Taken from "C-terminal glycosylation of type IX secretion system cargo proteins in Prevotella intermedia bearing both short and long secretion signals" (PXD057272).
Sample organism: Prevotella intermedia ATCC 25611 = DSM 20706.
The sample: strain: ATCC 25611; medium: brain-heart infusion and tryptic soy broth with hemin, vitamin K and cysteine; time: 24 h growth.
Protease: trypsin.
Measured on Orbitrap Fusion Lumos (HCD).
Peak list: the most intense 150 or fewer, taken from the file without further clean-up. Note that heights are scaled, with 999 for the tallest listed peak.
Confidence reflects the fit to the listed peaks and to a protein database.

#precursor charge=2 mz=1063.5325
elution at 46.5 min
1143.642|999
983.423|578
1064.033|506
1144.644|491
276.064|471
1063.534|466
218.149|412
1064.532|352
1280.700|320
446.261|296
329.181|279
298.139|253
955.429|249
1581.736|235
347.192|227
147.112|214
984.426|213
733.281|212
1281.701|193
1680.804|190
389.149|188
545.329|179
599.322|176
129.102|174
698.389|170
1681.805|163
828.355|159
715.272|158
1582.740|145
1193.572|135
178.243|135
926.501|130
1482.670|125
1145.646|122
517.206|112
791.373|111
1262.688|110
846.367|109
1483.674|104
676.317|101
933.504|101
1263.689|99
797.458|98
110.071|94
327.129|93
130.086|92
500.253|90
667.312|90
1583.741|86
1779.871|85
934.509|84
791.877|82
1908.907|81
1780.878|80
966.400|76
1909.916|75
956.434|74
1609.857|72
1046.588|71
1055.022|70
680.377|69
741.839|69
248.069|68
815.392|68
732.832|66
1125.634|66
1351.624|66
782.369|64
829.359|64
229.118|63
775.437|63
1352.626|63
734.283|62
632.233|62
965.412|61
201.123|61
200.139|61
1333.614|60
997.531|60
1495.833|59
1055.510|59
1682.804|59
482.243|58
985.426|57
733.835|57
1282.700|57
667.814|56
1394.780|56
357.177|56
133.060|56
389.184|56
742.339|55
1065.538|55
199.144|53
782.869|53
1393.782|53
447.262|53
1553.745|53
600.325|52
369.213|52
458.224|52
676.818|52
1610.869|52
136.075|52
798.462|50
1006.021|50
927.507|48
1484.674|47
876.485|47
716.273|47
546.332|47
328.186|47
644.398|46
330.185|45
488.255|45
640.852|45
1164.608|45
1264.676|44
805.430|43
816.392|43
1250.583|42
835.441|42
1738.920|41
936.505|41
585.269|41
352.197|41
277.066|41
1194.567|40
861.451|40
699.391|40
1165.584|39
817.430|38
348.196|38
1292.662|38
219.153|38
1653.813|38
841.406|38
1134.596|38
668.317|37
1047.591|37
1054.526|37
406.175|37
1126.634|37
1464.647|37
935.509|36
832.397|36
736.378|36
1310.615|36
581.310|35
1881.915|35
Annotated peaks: {"147.112": "y1", "218.149": "y2", "347.192": "y3", "446.261": "y4", "545.329": "y5", "644.398": "y6", "775.437": "y7", "876.485": "y8", "933.504": "y9", "1046.588": "y10", "1143.642": "y11", "1280.700": "y12", "640.852": "y12++", "1393.782": "y13", "1609.857": "y15", "805.430": "y15++", "1006.021": "y18++", "276.064": "b2", "389.149": "b3", "517.206": "b4", "632.233": "b5", "733.281": "b6", "846.367": "b7", "983.423": "b8", "1250.583": "b11", "1351.624": "b12", "676.317": "b12++", "1482.670": "b13", "741.839": "b13++", "1581.736": "b14", "791.373": "b14++", "1680.804": "b15", "1779.871": "b16", "1908.907": "b17", "129.102": "y1-H2O", "130.086": "y1-NH3", "200.139": "y2-H2O", "201.123": "y2-NH3", "329.181": "y3-H2O", "1125.634": "y11-H2O", "1262.688": "y12-H2O", "715.272": "b6-H2O", "828.355": "b7-H2O", "965.412": "b8-H2O", "966.400": "b8-NH3", "1333.614": "b12-H2O", "667.312": "b12-H2O++", "1464.647": "b13-H2O", "732.832": "b13-H2O++", "782.369": "b14-H2O++", "832.397": "b15-NH3++", "248.069": "a2", "955.429": "a8", "1553.745": "a14", "1054.526": "p-H2O++", "1055.022": "p-NH3++", "1063.534": "p++", "199.144": "int VV", "229.118": "int VE", "328.186": "int VVE", "330.185": "int MVV", "352.197": "int TLH", "357.177": "int IQD", "369.213": "int PLGT", "389.184": "int GTMV", "458.224": "int IQDT", "500.253": "int PLGTM", "599.322": "int PLGTMV", "110.071": "imm(H)", "219.153": "y2 iso1", "277.066": "b2 iso1", "348.196": "y3 iso1", "447.262": "y4 iso1", "546.332": "y5 iso1", "600.325": "int PLGTMV iso1", "667.814": "b12-H2O++ iso1", "668.317": "b12-H2O++ iso2", "676.818": "b12++ iso1", "716.273": "b6-H2O iso1", "734.283": "b6 iso1", "742.339": "b13++ iso1", "782.869": "b14-H2O++ iso1", "791.877": "b14++ iso1", "829.359": "b7-H2O iso1", "934.509": "y9 iso1", "935.509": "y9 iso2", "936.505": "y9 iso3", "956.434": "a8 iso1", "984.426": "b8 iso1", "985.426": "b8 iso2", "1047.591": "y10 iso1", "1064.033": "p++ iso1", "1064.532": "p++ iso2", "1126.634": "y11-H2O iso1", "1144.644": "y11 iso1", "1145.646": "y11 iso2", "1263.689": "y12-H2O iso1", "1281.701": "y12 iso1", "1282.700": "y12 iso2", "1352.626": "b12 iso1", "1394.780": "y13 iso1", "1483.674": "b13 iso1", "1484.674": "b13 iso2", "1582.740": "b14 iso1", "1583.741": "b14 iso2", "1610.869": "y15 iso1", "1681.805": "b15 iso1", "1682.804": "b15 iso2", "1780.878": "b16 iso1", "1909.916": "b17 iso1"}
Proposed peptide: DC[Carbamidomethyl]IQDTLHPLGTMVVVEAK, probability 0.99
Chemical formula: C91H152N24O30S2
Calculated mass: 2125.0548 Da
Precursor mass error: -2.0 ppm
Matched intensity: 84%
Protein's organism: Prevotella intermedia